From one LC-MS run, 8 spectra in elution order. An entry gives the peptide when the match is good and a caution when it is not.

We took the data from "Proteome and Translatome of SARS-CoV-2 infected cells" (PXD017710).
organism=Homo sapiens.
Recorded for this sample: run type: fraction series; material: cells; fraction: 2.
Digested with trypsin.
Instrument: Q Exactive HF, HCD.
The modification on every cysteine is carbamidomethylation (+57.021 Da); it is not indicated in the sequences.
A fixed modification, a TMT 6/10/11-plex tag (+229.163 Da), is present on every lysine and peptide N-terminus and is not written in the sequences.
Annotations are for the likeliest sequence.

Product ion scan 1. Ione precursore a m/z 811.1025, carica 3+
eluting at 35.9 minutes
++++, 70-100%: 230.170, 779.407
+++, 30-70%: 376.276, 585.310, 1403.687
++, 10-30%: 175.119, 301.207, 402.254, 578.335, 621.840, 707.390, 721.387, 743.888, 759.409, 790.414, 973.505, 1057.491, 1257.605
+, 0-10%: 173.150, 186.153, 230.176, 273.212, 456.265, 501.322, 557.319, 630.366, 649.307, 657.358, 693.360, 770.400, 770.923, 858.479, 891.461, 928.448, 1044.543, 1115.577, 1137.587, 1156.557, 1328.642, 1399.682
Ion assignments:
y1 376.276
y3 578.335
y4 693.360
y5 790.414
y6 891.461
b2 456.265
b6++ 557.319
b7++ 621.840
b8++ 657.358
b9++ 721.387
b10++ 770.923
y7-NH3 973.505
whole tag 230.170
First choice: PEGNKEEAQVTPDSDK
Chance of being right: 0.99
Chemical formula: C95[13C]12H174N23[15N]3O37
Mass error: +0.4 ppm
Cleavages seen: 10 of 15
Source protein: Filamin-B (FLNB, O75369)
Protein positions: 296-311
Species: Homo sapiens

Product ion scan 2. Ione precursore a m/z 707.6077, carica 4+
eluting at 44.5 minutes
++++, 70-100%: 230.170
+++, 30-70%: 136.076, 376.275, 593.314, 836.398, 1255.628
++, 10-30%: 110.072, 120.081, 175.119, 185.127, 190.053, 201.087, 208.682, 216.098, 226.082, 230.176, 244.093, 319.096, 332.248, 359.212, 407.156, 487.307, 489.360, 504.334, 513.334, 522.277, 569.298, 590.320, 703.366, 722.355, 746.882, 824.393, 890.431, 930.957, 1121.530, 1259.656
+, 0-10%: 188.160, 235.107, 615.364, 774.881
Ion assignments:
y1 376.275
y2 504.334
y7++ 590.320
y9++ 703.366
y10++ 746.882
y12+++ 569.298
b1 359.212
b2 522.277
b3 593.314
b4 722.355
b5 836.398
b8 1121.530
b13++ 824.393
y2-NH3 487.307
y3-H2O 615.364
y14-NH3++ 930.957
int AE 201.087
int EN-CO 216.098
int EN-H2O 226.082
int YA 235.107
int EN 244.093
immonium F 120.081
immonium Y 136.076
whole tag 230.170
First choice: EYAENIGDGRSPEFRENEQK isolated at M+1
Chance of being right: 0.99
Chemical formula: C115[13C]8H190N32[15N]2O42
Cleavages seen: 11 of 19
Source protein: Beta-catenin-like protein 1 (CTNNBL1, Q8WYA6)
Protein positions: 535-554
Species: Homo sapiens

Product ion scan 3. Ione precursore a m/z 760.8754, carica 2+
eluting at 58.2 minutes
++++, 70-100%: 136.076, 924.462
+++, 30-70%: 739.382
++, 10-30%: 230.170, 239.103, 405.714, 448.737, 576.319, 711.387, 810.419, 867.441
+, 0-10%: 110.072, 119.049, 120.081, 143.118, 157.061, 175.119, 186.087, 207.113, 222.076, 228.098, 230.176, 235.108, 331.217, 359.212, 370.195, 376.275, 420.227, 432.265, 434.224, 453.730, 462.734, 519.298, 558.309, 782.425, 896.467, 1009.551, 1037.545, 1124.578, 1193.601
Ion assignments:
y2 239.103
b1 331.217
b2 432.265
b3 519.298
b4 576.319
b5 739.382
b6 810.419
b7 867.441
b8 924.462
b9 1037.545
b10 1124.578
b4-H2O 558.309
b11-H2O 1193.601
a5 711.387
a6 782.425
a8 896.467
a9 1009.551
int AGG 186.087
int YA-CO 207.113
int YA 235.108
immonium Y 136.076
whole tag 230.170
First choice: TTSGYAGGLSSAYG
Chance of being right: 0.99
Chemical formula: C63[13C]4H102N15[15N]O24
Mass error: +0.3 ppm
Cleavages seen: 11 of 13
Source protein: Keratin, type II cytoskeletal 8 (KRT8, P05787)
Protein positions: 415-428
Species: Homo sapiens

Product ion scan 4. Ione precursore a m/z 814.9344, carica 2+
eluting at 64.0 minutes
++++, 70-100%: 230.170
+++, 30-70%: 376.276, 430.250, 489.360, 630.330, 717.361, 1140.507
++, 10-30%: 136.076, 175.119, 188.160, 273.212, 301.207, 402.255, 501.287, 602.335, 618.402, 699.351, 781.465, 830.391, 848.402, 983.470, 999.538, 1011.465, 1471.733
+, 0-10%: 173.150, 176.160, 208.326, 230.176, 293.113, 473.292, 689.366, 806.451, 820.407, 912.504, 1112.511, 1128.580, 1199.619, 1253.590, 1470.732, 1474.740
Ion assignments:
y1 376.276
y2 489.360
y3 618.402
y4 781.465
y5 912.504
y6 999.538
y7 1128.580
y8 1199.619
b1 301.207
b2 430.250
b3 501.287
b4 630.330
b5 717.361
b6 848.402
b7 1011.465
b8 1140.507
b9 1253.590
b5-H2O 699.351
b6-H2O 830.391
a1 273.212
a2 402.255
a3 473.292
a4 602.335
a5 689.366
a6 820.407
a7 983.470
a8 1112.511
int YQ[+0.9840] 293.113
immonium Y 136.076
whole tag 230.170
First choice: AEAESMYQ[+0.9840]IK
Chance of being right: 0.99
Chemical formula: C66[13C]8H119N13[15N]2O23S
Mass error: +0.6 ppm
Cleavages seen: 9 of 9
Source protein: Keratin, type II cytoskeletal 8 (KRT8, P05787)
Protein positions: 276-285
Species: Homo sapiens

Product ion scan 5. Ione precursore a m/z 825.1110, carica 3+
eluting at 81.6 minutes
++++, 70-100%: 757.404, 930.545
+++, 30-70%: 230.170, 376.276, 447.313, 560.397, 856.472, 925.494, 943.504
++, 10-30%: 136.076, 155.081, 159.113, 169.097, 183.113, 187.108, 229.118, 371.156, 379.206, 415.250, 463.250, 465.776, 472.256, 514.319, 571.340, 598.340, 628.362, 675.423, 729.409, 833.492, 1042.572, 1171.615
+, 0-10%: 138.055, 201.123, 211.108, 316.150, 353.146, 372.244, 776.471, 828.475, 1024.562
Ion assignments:
y1 376.276
y2 447.313
y3 560.397
y4 675.423
y5 776.471
y6 833.492
y7 930.545
y7++ 465.776
b2 415.250
b3 514.319
b4 571.340
b5 628.362
b6 757.404
b7 856.472
b8 943.504
b9 1042.572
b10 1171.615
b8-H2O 925.494
b9-H2O 1024.562
a6 729.409
a7 828.475
int PG 155.081
int VS-CO 159.113
int AP 169.097
int VS 187.108
int Q[+0.9840]V-CO 201.123
int Q[+0.9840]V 229.118
int Q[+0.9840]VS 316.150
int DSAP 371.156
whole tag 230.170
First choice: GQVGGQ[+0.9840]VSVEVDSAPGTDLAK
Chance of being right: 0.99
Chemical formula: C100[13C]8H179N25[15N]2O38
Mass error: -0.1 ppm
Cleavages seen: 16 of 20
Source protein: Keratin, type I cytoskeletal 19 (KRT19, P08727)
Protein positions: 227-247
Species: Homo sapiens

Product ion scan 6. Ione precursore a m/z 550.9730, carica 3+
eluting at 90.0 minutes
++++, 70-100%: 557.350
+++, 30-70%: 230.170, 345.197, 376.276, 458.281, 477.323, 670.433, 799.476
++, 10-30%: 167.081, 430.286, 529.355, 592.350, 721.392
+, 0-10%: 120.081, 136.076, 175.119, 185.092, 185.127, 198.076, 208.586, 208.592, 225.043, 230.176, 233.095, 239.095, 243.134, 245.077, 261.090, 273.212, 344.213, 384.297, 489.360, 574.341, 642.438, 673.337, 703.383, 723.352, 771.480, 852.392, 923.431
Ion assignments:
y1 376.276
y2 477.323
y3 592.350
y4 721.392
b1 345.197
b2 458.281
b3 557.350
b4 670.433
b5 799.476
y3-H2O 574.341
y4-H2O 703.383
a2 430.286
a3 529.355
a4 642.438
a5 771.480
int EM-CO 233.095
int IE 243.134
int ED 245.077
int EM 261.090
whole tag 230.170
First choice: DIVIEMEDTK
Chance of being right: 0.99
Chemical formula: C66[13C]8H125N13[15N]2O24S
Mass error: +1.2 ppm
Cleavages seen: 9 of 9
Source protein: Myoferlin (MYOF, Q9NZM1)
Protein positions: 1427-1436
Species: Homo sapiens

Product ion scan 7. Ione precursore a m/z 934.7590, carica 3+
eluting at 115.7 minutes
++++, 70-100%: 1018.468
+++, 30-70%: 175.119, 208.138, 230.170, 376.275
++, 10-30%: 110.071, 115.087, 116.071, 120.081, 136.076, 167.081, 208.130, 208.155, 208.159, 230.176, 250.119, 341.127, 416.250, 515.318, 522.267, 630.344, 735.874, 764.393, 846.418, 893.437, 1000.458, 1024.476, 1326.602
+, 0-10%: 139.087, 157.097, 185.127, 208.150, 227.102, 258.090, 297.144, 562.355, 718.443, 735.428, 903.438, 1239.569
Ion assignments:
y1 175.119
y4 522.267
y6 764.393
y7 893.437
y8 1024.476
y10 1239.569
y11 1326.602
b1 416.250
b2 515.318
b3 630.344
b5 846.418
b6 903.438
b7 1018.468
b7-H2O 1000.458
int PC 258.090
immonium F 120.081
whole tag 230.170
First choice: WVDSEGDPCTVSSQMELEEAFR isolated at M+1
Chance of being right: 0.99
Chemical formula: C116[13C]4H182N29[15N]O43S2
Cleavages seen: 13 of 21
Source protein: Protein kinase C zeta type (PRKCZ, Q05513)
Protein positions: 60-81
Species: Homo sapiens

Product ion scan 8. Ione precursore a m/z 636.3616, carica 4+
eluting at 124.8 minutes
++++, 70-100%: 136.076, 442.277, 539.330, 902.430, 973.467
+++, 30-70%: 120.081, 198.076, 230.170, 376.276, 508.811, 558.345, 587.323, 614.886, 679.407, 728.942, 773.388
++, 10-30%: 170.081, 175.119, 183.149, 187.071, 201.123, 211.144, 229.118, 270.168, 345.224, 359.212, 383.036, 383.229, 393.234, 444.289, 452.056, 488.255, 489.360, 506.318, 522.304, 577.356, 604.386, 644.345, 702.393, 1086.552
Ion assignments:
y1 376.276
y4++ 444.289
y5++ 508.811
y6++ 558.345
y7++ 614.886
y8++ 679.407
y9++ 728.942
b1 359.212
b2 488.255
b3 587.323
b4 644.345
b5 773.388
b6 902.430
b7 973.467
b8 1086.552
int GE 187.071
int EV-CO 201.123
int EV 229.118
whole tag 230.170
First choice: EEVGEEAIVELVEN[-17.0265]GKK
Chance of being right: 0.75